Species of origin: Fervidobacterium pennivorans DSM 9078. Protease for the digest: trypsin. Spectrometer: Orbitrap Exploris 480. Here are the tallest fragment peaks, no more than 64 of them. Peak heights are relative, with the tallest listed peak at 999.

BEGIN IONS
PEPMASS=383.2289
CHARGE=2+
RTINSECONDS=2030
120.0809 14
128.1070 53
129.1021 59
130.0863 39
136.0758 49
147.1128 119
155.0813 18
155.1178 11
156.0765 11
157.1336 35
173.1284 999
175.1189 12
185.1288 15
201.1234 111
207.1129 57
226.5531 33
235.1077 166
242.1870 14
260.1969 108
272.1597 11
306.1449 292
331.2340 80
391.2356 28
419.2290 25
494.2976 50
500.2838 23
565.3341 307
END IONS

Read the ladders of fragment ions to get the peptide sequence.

The precursor, m/z 383.2289 with charge state 2+, has neutral mass 764.443 Da.

y series, reading in from the C-terminus, initial value water plus a proton (19.018):
y1 147.1128: +128.0950 = K
y2 260.1969: +113.0841 = L/I
y3 331.2340: +71.0371 = A
y4 494.2976: +163.0636 = Y
y5 565.3341: +71.0365 = A
Last y ion to whole peptide (MH+): 200.12 = tentatively L/I + S, or T + V, order unknown

b ladder as read from the N-terminus, with a proton (1.007) as the base:
b2 201.1234: +200.1161 = tentatively L/I + S, or T + V, order unknown
b3 272.1597: +71.0363 = A

Sequence with mass gaps: {200.1161}AYALK. Each L may be isoleucine.

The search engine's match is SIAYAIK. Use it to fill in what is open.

200.1161 Da is SI, whose residues add up to 200.116.
Whole peptide: calculated 764.443 Da, measured 764.443.

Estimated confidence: near certain
Fragment matches: 173.13 is a2, 565.33 is y5, 306.14 is int(AYA), 235.11 is int(AY), 147.11 is y1, 201.12 is b2, 260.20 is y2, 331.23 is y3, 129.10 is y1-H2O, 207.11 is int(AY-CO), 494.30 is y4, 136.08 is immonium Y, 130.09 is y1-NH3, 157.13 is int(IA-CO), 419.23 is int(IAYA), 185.13 is int(IA), 242.19 is y2-H2O, 272.16 is b3